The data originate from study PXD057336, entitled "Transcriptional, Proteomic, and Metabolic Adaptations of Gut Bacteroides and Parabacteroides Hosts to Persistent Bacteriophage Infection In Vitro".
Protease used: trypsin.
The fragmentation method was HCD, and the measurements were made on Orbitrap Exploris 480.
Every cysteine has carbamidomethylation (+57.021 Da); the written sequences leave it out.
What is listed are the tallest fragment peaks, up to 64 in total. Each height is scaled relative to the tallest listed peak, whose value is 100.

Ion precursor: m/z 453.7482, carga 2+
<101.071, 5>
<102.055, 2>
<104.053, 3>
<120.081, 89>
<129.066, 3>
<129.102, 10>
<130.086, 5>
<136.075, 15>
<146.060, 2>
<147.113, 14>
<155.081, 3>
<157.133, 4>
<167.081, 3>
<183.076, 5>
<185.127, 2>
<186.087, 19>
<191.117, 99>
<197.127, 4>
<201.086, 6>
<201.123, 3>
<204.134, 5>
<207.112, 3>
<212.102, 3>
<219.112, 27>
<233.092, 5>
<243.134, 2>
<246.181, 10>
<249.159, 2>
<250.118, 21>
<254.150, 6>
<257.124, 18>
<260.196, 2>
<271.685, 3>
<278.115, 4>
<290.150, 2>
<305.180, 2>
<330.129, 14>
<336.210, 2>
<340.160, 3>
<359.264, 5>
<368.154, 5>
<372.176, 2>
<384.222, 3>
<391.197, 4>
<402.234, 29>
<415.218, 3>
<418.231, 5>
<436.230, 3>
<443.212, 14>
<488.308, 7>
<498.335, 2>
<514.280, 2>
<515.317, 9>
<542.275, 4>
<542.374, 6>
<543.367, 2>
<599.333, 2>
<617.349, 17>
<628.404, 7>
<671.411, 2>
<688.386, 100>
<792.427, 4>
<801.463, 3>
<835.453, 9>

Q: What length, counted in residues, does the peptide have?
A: Residues: 8.

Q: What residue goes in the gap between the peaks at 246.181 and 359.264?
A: Spacing 113.083 -> leucine or isoleucine (L/I), residue mass 113.084.

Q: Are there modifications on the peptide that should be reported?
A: No modifications to list.

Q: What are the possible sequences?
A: AFAEELVK
Est. probability: 0.99
Other possibilities: none close

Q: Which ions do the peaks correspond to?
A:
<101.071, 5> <?>
<102.055, 2> <imm E>
<104.053, 3> <?>
<120.081, 89> <imm F>
<129.066, 3> <?>
<129.102, 10> <y1-H2O>
<130.086, 5> <y1-NH3>
<136.075, 15> <?>
<146.060, 2> <?>
<147.113, 14> <y1>
<155.081, 3> <?>
<157.133, 4> <?>
<167.081, 3> <?>
<183.076, 5> <int. AE-H2O>
<185.127, 2> <?>
<186.087, 19> <?>
<191.117, 99> <a2>
<197.127, 4> <?>
<201.086, 6> <int. AE>
<201.123, 3> <?>
<204.134, 5> <?>
<207.112, 3> <?>
<212.102, 3> <?>
<219.112, 27> <b2>
<233.092, 5> <?>
<243.134, 2> <int. EL>
<246.181, 10> <y2>
<249.159, 2> <?>
<250.118, 21> <?>
<254.150, 6> <?>
<257.124, 18> <?>
<260.196, 2> <?>
<271.685, 3> <?>
<278.115, 4> <?>
<290.150, 2> <b3>
<305.180, 2> <?>
<330.129, 14> <int. AEE>
<336.210, 2> <?>
<340.160, 3> <?>
<359.264, 5> <y3>
<368.154, 5> <?>
<372.176, 2> <int. EEL>
<384.222, 3> <?>
<391.197, 4> <?>
<402.234, 29> <?>
<415.218, 3> <?>
<418.231, 5> <y7²⁺>
<436.230, 3> <?>
<443.212, 14> <int. AEEL>
<488.308, 7> <y4>
<498.335, 2> <?>
<514.280, 2> <?>
<515.317, 9> <?>
<542.275, 4> <?>
<542.374, 6> <?>
<543.367, 2> <?>
<599.333, 2> <y5-H2O>
<617.349, 17> <y5>
<628.404, 7> <?>
<671.411, 2> <?>
<688.386, 100> <y6>
<792.427, 4> <?>
<801.463, 3> <?>
<835.453, 9> <y7>

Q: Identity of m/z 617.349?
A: Peak m/z 617.349 -> y5: the last 5 residues (EELVK), charge 1+.

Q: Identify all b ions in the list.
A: b2 and b3.